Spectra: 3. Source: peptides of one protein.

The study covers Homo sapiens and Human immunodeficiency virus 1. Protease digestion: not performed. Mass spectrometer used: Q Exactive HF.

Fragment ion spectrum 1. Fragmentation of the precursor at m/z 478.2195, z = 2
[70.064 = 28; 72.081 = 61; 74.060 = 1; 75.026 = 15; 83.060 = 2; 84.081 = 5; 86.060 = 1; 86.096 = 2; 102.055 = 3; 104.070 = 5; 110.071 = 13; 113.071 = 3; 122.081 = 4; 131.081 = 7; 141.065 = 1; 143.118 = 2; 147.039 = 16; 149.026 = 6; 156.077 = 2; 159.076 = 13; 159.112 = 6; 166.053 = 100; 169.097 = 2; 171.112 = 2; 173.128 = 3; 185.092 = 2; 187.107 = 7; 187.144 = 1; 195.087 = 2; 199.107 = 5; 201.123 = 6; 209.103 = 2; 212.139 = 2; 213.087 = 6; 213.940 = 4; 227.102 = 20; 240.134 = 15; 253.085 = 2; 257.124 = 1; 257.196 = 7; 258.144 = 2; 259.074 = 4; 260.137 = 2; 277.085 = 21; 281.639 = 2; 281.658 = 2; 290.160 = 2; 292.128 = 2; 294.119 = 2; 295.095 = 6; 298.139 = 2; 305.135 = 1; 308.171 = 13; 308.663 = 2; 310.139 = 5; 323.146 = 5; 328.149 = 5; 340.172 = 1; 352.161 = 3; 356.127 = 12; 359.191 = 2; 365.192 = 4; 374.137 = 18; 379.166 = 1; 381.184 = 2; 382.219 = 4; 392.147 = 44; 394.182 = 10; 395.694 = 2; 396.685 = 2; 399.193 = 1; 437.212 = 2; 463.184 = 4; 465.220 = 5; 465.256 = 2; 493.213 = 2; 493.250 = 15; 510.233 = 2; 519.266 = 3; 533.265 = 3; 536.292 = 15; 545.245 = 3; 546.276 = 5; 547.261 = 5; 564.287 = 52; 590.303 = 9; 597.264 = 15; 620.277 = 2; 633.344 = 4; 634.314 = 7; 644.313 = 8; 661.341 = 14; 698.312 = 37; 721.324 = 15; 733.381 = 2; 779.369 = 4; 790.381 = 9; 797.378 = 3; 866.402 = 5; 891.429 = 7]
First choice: VAHGQAPEM[Oxidation]
Est. probability: 99%
Alternative assignments: none close
Peak annotations:
* 70.06 = imm. P
* 72.08 = imm. V
* 102.06 = imm. E
* 110.07 = imm. H
* 143.12 = a2
* 166.05 = y1
* 169.10 = int(AP)
* 171.11 = b2
* 195.09 = int(HG)
* 199.11 = int(PE-CO)
* 209.10 = int(AH)
* 227.10 = int(PE)
* 257.12 = int(GQA)
* 277.09 = y2-H2O
* 290.16 = b3-H2O
* 295.10 = y2
* 298.14 = int(APE)
* 308.17 = b3
* 323.15 = int(HGQ)
* 328.15 = y3-CH4SO
* 365.19 = b4
* 374.14 = y3-H2O
* 392.15 = y3
* 394.18 = int(AHGQ)
* 395.69 = b8^2
* 463.18 = y4
* 465.26 = a5
* 493.25 = b5
* 536.29 = a6
* 546.28 = b6-H2O
* 547.26 = b6-NH3
* 564.29 = b6
* 633.34 = a7
* 644.31 = b7-NH3
* 661.34 = b7
* 721.32 = y7-CH4SO
* 790.38 = b8

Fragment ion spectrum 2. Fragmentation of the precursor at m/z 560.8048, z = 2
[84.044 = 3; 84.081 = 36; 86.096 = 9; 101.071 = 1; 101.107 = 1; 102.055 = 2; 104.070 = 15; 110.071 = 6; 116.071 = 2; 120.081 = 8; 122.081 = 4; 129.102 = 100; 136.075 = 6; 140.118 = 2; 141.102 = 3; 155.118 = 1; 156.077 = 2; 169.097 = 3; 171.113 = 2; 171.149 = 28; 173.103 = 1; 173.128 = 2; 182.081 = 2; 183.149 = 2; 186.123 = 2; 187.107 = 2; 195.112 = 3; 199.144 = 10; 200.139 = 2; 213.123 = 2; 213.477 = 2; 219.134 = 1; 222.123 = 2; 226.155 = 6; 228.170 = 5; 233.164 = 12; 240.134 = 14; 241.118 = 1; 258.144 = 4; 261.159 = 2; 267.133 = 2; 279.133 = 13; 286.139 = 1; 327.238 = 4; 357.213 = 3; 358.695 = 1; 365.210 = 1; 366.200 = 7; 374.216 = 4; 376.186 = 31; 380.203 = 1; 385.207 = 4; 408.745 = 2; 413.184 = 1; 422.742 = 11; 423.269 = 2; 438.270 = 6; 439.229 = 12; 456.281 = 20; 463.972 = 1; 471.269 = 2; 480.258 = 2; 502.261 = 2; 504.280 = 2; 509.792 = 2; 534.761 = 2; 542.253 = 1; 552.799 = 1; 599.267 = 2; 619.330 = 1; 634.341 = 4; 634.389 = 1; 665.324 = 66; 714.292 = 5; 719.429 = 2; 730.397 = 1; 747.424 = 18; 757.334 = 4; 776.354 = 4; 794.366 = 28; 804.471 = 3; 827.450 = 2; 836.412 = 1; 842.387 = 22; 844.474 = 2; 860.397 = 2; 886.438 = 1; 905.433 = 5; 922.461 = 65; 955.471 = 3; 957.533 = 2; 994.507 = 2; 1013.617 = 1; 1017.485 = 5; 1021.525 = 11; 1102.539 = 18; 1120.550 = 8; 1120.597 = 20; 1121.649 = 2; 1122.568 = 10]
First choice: VVKEPETRY
Est. probability: 99%
Alternative assignments: none close
Peak annotations:
* 84.04 = imm. E-H2O
* 84.08 = imm. K-NH3
* 101.11 = imm. K
* 102.06 = imm. E
* 136.08 = imm. Y
* 171.15 = a2
* 182.08 = y1
* 199.14 = b2
* 327.24 = b3
* 357.21 = int(VKE)
* 438.27 = b4-H2O
* 439.23 = y3
* 456.28 = b4
* 502.26 = y8-H2O^2
* 665.32 = y5
* 776.35 = y6-H2O
* 794.37 = y6
* 905.43 = y7-NH3
* 922.46 = y7
* 1021.53 = y8
* 1120.60 = precursor

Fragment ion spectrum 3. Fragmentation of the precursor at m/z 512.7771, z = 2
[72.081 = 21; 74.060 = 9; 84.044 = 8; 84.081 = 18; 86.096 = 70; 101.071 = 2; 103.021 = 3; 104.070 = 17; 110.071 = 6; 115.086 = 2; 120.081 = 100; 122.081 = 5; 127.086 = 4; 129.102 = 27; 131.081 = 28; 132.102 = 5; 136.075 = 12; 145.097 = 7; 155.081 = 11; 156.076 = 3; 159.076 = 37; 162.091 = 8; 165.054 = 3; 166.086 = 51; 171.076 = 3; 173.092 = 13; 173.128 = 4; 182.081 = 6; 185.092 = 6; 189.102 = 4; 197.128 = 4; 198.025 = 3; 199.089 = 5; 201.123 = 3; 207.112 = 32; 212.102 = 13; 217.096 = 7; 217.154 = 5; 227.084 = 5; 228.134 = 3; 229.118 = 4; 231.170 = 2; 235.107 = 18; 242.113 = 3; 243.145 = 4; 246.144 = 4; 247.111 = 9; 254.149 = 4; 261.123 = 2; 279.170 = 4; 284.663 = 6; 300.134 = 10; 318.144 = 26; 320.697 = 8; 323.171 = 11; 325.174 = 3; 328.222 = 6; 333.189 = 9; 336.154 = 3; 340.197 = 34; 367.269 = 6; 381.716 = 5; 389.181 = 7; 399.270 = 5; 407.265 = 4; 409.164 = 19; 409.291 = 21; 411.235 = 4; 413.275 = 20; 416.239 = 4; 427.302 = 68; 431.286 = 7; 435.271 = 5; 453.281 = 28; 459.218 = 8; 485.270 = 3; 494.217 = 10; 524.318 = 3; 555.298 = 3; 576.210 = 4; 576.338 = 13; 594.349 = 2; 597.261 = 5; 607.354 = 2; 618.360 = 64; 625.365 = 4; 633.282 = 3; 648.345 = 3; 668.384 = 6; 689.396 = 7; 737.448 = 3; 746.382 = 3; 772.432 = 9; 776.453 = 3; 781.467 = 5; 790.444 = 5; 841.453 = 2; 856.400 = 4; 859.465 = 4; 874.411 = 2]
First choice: FSTAPNKIF
Est. probability: 99%
Alternative assignments: none close
Peak annotations:
* 74.06 = imm. T
* 84.08 = imm. K-NH3
* 86.10 = imm. L/I
* 120.08 = imm. F
* 166.09 = y1
* 207.11 = a2
* 217.10 = b2-H2O
* 235.11 = b2
* 279.17 = y2
* 318.14 = b3-H2O
* 336.15 = b3
* 340.20 = int(PNK)
* 389.18 = b4-H2O
* 407.27 = y3
* 411.24 = int(APNK)
* 453.28 = int(PNKI)
* 618.36 = y5
* 689.40 = y6
* 746.38 = b7
* 772.43 = y7-H2O
* 790.44 = y7
* 841.45 = b8-H2O
* 859.47 = b8

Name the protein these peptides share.
Lysine-rich nucleolar protein 1 (KNOP1, Q1ED39, Homo sapiens).

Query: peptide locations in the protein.
VVKEPETRY (21-29), VAHGQAPEM (53-61), FSTAPNKIF (436-444).

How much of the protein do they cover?
Of the 458 residues in the protein, the peptides cover 27, or 6%.